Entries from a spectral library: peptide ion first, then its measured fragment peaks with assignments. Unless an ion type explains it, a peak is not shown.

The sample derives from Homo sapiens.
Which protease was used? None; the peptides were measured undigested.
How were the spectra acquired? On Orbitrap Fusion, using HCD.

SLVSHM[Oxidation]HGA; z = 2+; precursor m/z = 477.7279
* {86.096, 35%} (imm(L/I))
* {110.071, 23%} (imm(H))
* {173.128, 100%} (a2)
* {201.123, 37%} (b2)
* {284.136, 21%} (y3)
* {328.136, 11%} (y6^2)
* {345.669, 7%} (y7-64^2)
* {367.173, 7%} (y4-64)
* {377.667, 8%} (y7^2)
* {431.171, 7%} (y4)
* {445.726, 9%} (prec-64^2)
* {468.722, 5%} (prec-18^2)
* {568.227, 6%} (y5)
* {591.263, 20%} (y6-64)
* {655.261, 27%} (y6)
* {690.330, 15%} (y7-64)
* {754.328, 19%} (y7)
Est. probability: 99%

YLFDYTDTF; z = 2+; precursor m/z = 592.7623
* {86.096, 17%} (imm(L/I))
* {120.080, 89%} (imm(F))
* {136.075, 75%} (imm(Y))
* {166.086, 100%} (y1)
* {189.087, 9%} (internal-TD-28)
* {217.081, 8%} (internal-TD)
* {249.123, 5%} (y2-18)
* {249.160, 52%} (a2)
* {251.102, 6%} (internal-DY-28)
* {263.103, 10%} (internal-FD)
* {265.118, 5%} (internal-YT)
* {267.134, 36%} (y2)
* {277.154, 28%} (b2)
* {279.097, 7%} (internal-DY)
* {318.128, 4%} (internal-TDT)
* {364.150, 12%} (y3-18)
* {376.186, 7%} (internal-LFD)
* {382.160, 4%} (y3)
* {426.165, 7%} (internal-FDY)
* {465.198, 10%} (y4-18)
* {483.207, 16%} (y4)
* {539.250, 17%} (b4)
* {583.756, 40%} (prec-18^2)
* {628.263, 5%} (y5-18)
* {646.273, 6%} (y5)
* {674.319, 7%} (a5)
* {702.313, 22%} (b5)
* {785.352, 5%} (b6-18)
* {803.361, 10%} (b6)
* {890.356, 13%} (y7-18)
* {900.380, 4%} (b7-18)
* {908.363, 7%} (y7)
* {918.389, 30%} (b7)
* {1001.425, 17%} (b8-18)
* {1019.436, 51%} (b8)
Est. probability: 99%